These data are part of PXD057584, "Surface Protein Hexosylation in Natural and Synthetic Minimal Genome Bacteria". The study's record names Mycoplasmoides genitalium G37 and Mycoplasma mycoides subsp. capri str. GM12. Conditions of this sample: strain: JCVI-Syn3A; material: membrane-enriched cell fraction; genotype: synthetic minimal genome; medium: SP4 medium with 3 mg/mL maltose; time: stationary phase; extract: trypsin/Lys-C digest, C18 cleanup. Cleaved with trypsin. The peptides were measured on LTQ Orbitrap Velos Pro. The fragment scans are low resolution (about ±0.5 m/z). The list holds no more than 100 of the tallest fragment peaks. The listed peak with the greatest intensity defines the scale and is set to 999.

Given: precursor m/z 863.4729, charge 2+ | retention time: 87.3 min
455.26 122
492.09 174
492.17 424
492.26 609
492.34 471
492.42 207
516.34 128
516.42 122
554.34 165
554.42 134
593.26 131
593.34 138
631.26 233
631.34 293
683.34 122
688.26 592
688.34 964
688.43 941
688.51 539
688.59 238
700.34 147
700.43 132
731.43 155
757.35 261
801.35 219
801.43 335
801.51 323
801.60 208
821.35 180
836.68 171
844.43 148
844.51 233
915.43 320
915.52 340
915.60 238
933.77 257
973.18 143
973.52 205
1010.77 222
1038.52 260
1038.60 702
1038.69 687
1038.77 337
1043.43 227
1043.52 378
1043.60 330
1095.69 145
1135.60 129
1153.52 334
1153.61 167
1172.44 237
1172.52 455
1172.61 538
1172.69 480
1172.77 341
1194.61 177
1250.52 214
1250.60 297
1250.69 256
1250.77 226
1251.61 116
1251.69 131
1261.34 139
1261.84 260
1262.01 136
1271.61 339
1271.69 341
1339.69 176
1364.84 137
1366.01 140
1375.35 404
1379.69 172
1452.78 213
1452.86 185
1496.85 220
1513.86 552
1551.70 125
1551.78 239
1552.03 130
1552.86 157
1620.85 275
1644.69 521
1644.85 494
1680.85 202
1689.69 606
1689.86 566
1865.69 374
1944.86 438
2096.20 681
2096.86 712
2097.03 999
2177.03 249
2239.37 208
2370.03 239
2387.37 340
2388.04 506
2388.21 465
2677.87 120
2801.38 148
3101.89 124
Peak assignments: 455.26 [b4], 516.34 [y4], 554.34 [b5], 631.34 [y5], 683.34 [b6], 688.34 [y6], 757.35 [y13 2+], 801.43 [y7], 915.52 [y8], 1038.60 [b9], 1043.52 [y9], 1095.69 [b10], 1172.61 [y10], 1271.69 [y11], 1339.69 [b12], 1452.78 [b13], 1496.85 [y13-NH3], 1513.86 [y13], 1551.78 [b14]
Assignment: LVLEVEQNIGDEIVR
How sure: very high, 99%
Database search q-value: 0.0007; Protein match: ATP synthase subunit beta (atpD, Q6MS94); Residues: 51-65